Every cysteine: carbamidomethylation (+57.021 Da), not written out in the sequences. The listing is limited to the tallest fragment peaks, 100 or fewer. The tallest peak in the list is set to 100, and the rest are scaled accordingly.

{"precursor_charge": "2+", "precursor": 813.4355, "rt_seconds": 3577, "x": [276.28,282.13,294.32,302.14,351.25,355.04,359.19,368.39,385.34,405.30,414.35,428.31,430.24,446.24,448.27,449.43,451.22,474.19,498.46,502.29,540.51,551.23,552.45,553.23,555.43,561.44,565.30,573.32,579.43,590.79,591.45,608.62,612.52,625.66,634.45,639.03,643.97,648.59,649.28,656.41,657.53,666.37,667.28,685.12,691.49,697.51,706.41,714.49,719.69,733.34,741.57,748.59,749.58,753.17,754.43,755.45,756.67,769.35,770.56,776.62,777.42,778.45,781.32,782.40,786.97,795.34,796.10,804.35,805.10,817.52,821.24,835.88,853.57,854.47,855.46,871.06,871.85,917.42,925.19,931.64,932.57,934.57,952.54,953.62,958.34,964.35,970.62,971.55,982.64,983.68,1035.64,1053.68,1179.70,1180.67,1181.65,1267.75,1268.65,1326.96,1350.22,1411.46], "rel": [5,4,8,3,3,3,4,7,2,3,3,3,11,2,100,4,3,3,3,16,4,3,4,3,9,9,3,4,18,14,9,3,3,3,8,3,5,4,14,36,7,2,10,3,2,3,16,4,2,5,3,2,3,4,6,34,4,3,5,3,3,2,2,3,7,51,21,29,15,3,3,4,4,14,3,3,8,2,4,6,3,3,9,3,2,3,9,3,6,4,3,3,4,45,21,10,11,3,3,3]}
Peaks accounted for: 555.43 -> y(4), 656.41 -> y(5) +T, 755.45 -> y(6) +V, 982.64 -> y(8) +QV, 1180.67 -> y(10) +PT, 590.79 -> y(10)^2+, 1267.75 -> y(11) +S, 634.45 -> y(11)^2+, 706.41 -> y(13)^2+ +GS, 359.19 -> b(4), 446.24 -> b(5) +S, 970.62 -> b(10), 428.31 -> b(5)-18, 754.43 -> b(8)-18, 853.57 -> b(9)-18, 952.54 -> b(10)-18, 1053.68 -> b(11)-18, 854.47 -> y(7) or b(9)-17, 804.35 -> p-18^2+, 657.53 -> y(5) 13C, 971.55 -> b(10) 13C, 983.68 -> y(8) 13C, 1181.65 -> y(10) 13C
Sequences that fit:
  LTGSSPTQVVTCLTR[+6.0201], probability 99%
Intensity explained: 37%
Backbone bonds with an ion: 7 of 14
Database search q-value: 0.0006
Protein match: Nischarin (Nisch, Q80TM9)
Neutral mass: 1624.856 Da
Order not fixed by the main ion series: L1-T2, G3-S4, P6-T7, Q8-V9, C12-R15

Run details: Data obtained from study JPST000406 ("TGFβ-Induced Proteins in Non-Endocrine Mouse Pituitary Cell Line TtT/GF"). Organism of origin: Mus musculus. Conditions of this sample: strain: TtT/GF; material: cultured cells; silac mix: vehicle (light) and TGFβ (heavy); fraction: fraction 23. The protein sample was treated with trypsin for digestion. The experiment used LTQ Orbitrap as its mass spectrometer. Fragments were measured at unit resolution, so match them within 0.5 m/z.